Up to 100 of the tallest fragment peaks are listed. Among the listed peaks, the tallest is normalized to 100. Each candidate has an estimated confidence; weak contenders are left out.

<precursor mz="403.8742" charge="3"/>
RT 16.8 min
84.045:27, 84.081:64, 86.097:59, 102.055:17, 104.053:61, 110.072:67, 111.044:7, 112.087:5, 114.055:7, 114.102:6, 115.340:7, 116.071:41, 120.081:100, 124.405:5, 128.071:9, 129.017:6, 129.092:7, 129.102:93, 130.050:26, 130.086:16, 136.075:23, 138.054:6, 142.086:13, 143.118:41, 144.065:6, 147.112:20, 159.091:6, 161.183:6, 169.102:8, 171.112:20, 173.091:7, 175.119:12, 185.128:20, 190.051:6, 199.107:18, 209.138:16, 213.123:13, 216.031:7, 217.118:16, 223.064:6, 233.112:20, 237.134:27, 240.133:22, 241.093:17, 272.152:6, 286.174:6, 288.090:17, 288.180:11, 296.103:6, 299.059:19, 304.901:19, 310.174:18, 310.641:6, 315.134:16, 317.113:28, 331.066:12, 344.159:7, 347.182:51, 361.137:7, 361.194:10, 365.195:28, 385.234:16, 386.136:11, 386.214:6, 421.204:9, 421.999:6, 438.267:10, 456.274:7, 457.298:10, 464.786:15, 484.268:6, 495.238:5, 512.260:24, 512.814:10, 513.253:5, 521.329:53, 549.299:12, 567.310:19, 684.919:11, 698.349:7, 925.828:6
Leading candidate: HVQFMEKYK [99%]
Molecular formula: C56H84N14O14S | Monoisotopic mass: 1208.6012 Da | Backbone bonds with an ion: 7 of 8 | From protein: alanine transaminase (HERILL_LOCUS13065, A0A7R8V0I8) | Position in protein: 475-483 | Neutral mass: 1208.601 Da | Order taken from the database: H1-V2
Peak identities: 120.081 = imm F, 129.102 = y1-H2O+, 110.072 = imm H, 84.081 = imm K-NH3, 104.053 = imm M, 347.182 = b3-H2O+, 365.195 = b3+, 84.045 = imm E-H2O, 237.134 = b2+, 512.260 = b4+, 136.075 = imm Y, 147.112 = y1+, 567.310 = y4+, 310.174 = y2+, 102.055 = imm E, 130.086 = y1-NH3+, 209.138 = a2+, 549.299 = y4-H2O+, 438.267 = y3+, 421.204 = internal-EKY, 698.349 = y5+, 495.238 = b4-NH3+

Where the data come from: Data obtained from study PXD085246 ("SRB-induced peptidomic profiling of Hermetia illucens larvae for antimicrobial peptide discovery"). The origin of the sample is Hermetia illucens. Sample details: material: whole larvae; time: fifth-instar larvae, 24 h after challenge; treatment: untreated control; extract: 8 M urea lysate, ultrafiltration filtrate (peptides). No protease was added before measurement. The spectra come from Q Exactive HF-X, and fragmentation was by HCD.